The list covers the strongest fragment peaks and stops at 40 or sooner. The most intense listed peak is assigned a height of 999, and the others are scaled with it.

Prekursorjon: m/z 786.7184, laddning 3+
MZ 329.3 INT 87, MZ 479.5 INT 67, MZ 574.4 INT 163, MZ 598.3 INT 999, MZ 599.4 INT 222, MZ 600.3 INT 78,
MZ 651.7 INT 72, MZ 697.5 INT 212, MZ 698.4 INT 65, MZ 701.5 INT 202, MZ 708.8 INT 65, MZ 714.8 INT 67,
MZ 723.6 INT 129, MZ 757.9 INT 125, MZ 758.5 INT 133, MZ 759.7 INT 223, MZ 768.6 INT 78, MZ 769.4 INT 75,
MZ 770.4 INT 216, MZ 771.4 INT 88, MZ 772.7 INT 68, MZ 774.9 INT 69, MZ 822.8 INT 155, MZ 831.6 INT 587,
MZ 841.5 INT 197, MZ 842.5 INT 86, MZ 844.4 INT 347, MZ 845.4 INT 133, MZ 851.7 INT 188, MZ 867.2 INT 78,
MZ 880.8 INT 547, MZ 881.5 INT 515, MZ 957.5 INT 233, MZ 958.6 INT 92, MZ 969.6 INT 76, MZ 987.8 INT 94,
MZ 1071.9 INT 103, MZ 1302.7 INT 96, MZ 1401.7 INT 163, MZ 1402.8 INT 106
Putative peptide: TDPASGAGLAGAFDAVLM(ox)VPGDGPR
Probability: 0.99
PTMs: oxidation on M18
Monoisotopic mass: 2357.1322 Da
Intensity explained: 77%
Cleavages seen: 12 of 24
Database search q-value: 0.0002
Species: Mycobacterium tuberculosis
Order not fixed by the main ion series: T1-D2, P3-A4, S5-G8, G11-A12, F13-A15, P20-D22, G23-R25
Peak labels: y(3) 329.3; y(9)++ 479.5; y(6) 598.3; y(6) iso1 599.4; b(15)++ 651.7; y(7) 697.5; y(7) iso1 698.4; b(16)++ 701.5; b(17)++ 757.9; y(15)++ 759.7; b(9) 770.4; b(9) iso1 771.4; b(18)++ 831.6; b(10) 841.5; b(10) iso1 842.5; y(8) 844.4; y(8) iso1 845.4; y(17)++ 851.7; b(19)++ 880.8; y(9) 957.5; y(9) iso1 958.6; b(12) 969.6; y(21)++ 987.8; y(23)++ 1071.9; b(15) 1302.7; b(16) 1401.7; b(16) iso1 1402.8

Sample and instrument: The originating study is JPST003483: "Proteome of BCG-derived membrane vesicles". The origin of the sample is Mycobacterium tuberculosis variant bovis BCG. Conditions of this sample: strain: BCG; material: membrane vesicles; extract: SDS-PAGE in-gel tryptic digest. Peptides were generated by digestion with trypsin. Instrument used: LTQ Orbitrap Velos Pro. MS2 resolution: low (0.5 m/z tolerance).